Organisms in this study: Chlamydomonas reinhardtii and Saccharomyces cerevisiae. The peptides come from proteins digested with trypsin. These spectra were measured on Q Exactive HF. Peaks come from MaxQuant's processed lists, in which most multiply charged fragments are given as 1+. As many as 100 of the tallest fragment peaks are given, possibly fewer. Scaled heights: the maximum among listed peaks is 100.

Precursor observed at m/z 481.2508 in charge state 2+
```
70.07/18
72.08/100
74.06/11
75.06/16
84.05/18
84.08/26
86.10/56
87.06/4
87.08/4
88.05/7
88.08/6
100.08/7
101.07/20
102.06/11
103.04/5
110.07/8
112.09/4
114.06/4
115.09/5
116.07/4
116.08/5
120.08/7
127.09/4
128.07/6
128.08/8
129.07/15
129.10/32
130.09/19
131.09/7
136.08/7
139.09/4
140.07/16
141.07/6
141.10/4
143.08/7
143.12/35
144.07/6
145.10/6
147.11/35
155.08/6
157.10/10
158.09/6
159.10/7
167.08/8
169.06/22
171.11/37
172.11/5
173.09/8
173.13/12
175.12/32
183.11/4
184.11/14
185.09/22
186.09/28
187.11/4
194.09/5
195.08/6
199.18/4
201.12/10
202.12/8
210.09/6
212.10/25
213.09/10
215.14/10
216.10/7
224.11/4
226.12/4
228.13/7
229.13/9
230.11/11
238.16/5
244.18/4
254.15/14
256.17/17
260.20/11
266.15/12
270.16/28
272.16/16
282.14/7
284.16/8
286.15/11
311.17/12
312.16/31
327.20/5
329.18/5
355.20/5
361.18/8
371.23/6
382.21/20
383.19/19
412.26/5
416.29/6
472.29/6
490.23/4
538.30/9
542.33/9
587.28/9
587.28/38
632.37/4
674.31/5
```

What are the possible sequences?
TVAVTEDAR, probability 0.99

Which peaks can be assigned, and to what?
imm. V at 72.08, a1 at 74.06, imm. E-H2O at 84.05, imm. E at 102.06, imm. R-NH3 at 112.09, y1-NH3 at 158.09, a2 at 173.13, y1 at 175.12, b2-H2O at 183.11, b2 at 201.12, y2-NH3 at 229.13, b3-H2O at 254.15, b3 at 272.16, y3 at 361.18, b4 at 371.23, y4 at 490.23

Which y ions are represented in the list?
y1, y3 and y4.

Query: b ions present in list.
b2, b3 and b4.